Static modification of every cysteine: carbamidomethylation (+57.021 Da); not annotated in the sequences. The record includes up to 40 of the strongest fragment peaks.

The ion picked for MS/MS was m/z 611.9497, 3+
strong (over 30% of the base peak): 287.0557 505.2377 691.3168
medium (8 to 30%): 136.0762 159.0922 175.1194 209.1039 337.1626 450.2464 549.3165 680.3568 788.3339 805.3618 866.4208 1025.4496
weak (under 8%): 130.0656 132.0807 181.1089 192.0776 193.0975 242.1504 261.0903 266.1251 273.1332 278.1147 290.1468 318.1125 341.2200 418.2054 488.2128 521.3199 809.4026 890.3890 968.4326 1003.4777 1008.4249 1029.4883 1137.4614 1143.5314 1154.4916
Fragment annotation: 175.1194 [y1+] | 290.1468 [y2+] | 418.2054 [y3+] | 505.2377 [y4+] | 691.3168 [y5+] | 805.3618 [y6+] | 968.4326 [y7+] | 1025.4496 [y8+] | 1154.4916 [y9+] | 209.1039 [b2+] | 337.1626 [b3+] | 450.2464 [b4+] | 549.3165 [b5+] | 680.3568 [b6+] | 809.4026 [b7+] | 866.4208 [b8+] | 1029.4883 [b9+] | 1143.5314 [b10+] | 488.2128 [y4-NH3+] | 788.3339 [y6-NH3+] | 1008.4249 [y8-NH3+] | 1137.4614 [y9-NH3+] | 181.1089 [a2+] | 521.3199 [a5+] | 242.1504 [int. QL] | 261.0903 [int. ME] | 266.1251 [int. HQ] | 278.1147 [int. YN] | 318.1125 [int. MEG] | 341.2200 [int. QLV] | 136.0762 [imm. Y] | 159.0922 [imm. W]
Sequence: AHQLVMEGYNWSQDR, high
Precursor error: +0.5 ppm; Intensity explained: 73%; Measured neutral mass: 1832.827 Da; Residues the ladder does not order: A1-H2

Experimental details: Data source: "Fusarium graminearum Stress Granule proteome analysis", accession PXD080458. The sample comes from Fusarium graminearum. Sample conditions: extract: stress granule-enriched fraction. The protein sample was treated with trypsin for digestion. The instrument in this experiment was Q Exactive.